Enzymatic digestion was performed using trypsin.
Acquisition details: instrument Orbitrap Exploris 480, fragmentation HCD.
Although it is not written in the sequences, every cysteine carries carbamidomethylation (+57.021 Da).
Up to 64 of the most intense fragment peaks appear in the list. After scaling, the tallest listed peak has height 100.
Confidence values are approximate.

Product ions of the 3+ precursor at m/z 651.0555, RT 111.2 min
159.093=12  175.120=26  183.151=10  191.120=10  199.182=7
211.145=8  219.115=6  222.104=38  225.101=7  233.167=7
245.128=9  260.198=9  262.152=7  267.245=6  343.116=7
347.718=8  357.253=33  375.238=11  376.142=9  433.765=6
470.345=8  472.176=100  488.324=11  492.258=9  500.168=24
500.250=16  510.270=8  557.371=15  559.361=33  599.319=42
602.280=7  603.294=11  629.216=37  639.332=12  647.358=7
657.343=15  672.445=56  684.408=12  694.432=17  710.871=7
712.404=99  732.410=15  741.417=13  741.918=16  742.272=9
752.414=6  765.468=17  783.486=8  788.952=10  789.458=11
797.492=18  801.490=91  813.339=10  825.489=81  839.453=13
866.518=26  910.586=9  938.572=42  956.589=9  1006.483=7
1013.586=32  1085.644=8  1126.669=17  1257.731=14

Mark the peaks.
{"y2+ +LK": 260.20, "y3+ +P": 357.25, "y5+ +SL": 557.37, "y6+ +H": 694.43, "y6++": 347.72, "y7+ +A": 765.47, "y8+ +T": 866.52, "y8++": 433.77, "y9+ +F": 1013.59, "y10+ +L": 1126.67, "b4+": 500.25, "b5+ +V": 599.32, "b6+ +L": 712.40, "b7+ +I": 825.49, "b8+ +L": 938.57, "b9+ +F": 1085.64, "b11+ +TA": 1257.73, "b13++ +HS": 741.42, "b13-H2O++": 732.41, "b14-H2O++": 788.95, "a6+": 684.41, "a7+": 797.49, "internal LP-CO": 183.15, "internal LP": 211.15, "internal HS": 225.10, "b13++ 13C": 741.92, "b14-H2O++ 13C": 789.46}

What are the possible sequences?
IRDDVLILFTAHSLPLK
Reliability: very strong